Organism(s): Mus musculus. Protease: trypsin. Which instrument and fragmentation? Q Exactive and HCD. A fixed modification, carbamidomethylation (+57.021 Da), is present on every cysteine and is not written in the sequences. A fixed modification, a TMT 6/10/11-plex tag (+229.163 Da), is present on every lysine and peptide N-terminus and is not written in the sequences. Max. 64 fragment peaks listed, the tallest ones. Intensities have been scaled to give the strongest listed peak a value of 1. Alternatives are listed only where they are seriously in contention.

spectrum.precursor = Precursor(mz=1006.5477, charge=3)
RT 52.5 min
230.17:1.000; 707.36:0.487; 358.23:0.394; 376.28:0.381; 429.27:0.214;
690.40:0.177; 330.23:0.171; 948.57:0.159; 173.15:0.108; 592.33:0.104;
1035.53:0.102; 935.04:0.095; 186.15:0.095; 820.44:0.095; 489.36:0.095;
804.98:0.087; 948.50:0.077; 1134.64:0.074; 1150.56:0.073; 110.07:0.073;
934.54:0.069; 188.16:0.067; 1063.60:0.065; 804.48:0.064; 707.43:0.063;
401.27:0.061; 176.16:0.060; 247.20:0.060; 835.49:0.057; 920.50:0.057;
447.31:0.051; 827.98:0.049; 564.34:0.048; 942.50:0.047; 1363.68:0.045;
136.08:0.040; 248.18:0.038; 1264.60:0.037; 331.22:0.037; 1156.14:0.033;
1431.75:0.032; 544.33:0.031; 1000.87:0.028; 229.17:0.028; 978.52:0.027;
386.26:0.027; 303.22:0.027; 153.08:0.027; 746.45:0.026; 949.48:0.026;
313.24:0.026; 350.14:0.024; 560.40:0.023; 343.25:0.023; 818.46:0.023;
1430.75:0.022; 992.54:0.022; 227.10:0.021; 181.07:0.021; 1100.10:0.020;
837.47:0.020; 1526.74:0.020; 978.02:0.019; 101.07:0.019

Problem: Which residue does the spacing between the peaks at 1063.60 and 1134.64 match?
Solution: The distance between the peaks is 71.04, which fits the residue mass of alanine (A), 71.04.

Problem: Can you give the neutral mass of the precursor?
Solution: Computed: 3016.621 Da. Method: (m/z − 1.00728) × 3.

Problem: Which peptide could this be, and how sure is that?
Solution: QAYDLQSDNVYKADLQW[Dioxidation]LK (confidence 90%)

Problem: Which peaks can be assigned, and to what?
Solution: 230.17: whole tag, 707.36: b4, 358.23: b1, 376.28: y1, 429.27: b2, 690.40: y3-NH3, 330.23: a1, 948.57: y5, 592.33: b3, 1035.53: b7, 935.04: y11²⁺ isotope, 820.44: b5, 489.36: y2, 948.50: b6, 1134.64: y7, 1150.56: b8, 934.54: y11²⁺, 1063.60: y6, 707.43: y3, 401.27: a2, 835.49: y4, 920.50: a6, 827.98: y9²⁺, 564.34: a3, 942.50: b12²⁺, 1363.68: b10, 136.08: immonium Y, 1264.60: b9, 1156.14: y15²⁺, 544.33: internal KAD, 1000.87: parent-NH3³⁺, 978.52: b13²⁺ isotope, 746.45: y8²⁺, 350.14: internal AYD, 818.46: y4-NH3, 1526.74: b11, 978.02: b13²⁺, 101.07: immonium Q

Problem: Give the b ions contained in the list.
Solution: b1, b2, b3, b4, b5, b6, b7, b8, b9, b10, b11, b12 and b13.

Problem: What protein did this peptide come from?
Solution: Nebulin (Neb, A0A571BF58), residues 2640 to 2658.